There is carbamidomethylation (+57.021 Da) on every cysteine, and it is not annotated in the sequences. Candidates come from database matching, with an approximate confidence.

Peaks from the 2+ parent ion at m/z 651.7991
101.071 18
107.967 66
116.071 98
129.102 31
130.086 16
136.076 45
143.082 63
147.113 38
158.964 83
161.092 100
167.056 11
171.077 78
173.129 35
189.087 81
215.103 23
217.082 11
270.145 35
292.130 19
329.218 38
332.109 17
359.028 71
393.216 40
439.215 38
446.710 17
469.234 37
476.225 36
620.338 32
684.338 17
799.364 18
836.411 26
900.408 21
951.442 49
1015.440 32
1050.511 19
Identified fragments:
mz,ion
147.11,y(1) +K
393.22,y(3) +M(ox)V
684.34,y(5) +YQ
799.36,y(6) +D
900.41,y(7) +T
1015.44,y(8) +D
189.09,b(2) +ST
129.10,y(1)-H2O
130.09,y(1)-NH3
329.22,y(3)-CH4SO
620.34,y(5)-CH4SO
836.41,y(7)-CH4SO
951.44,y(8)-CH4SO
1050.51,y(9)-CH4SO
171.08,b(2)-H2O
270.15,b(3)-H2O
161.09,a(2)
332.11,internal DTD
101.07,immonium Q
136.08,immonium Y
Best hit: STVDTDYQM(ox)VK (near certain, 99%)
Modifications: oxidation on M9
Molecular formula: C54H87N13O22S
Theoretical neutral mass: 1301.5809 Da
Mass error: +2.1 ppm
Matched intensity: 55%
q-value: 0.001
Species: Rattus norvegicus
Observed mass: 1301.584 Da
Stretches of unproven order: S1-T2, Y7-Q8, M9-V10

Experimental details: Source species: Rattus norvegicus. Sample details: method: nanoLC-MS/MS, data-dependent acquisition, label-free. Enzyme: trypsin.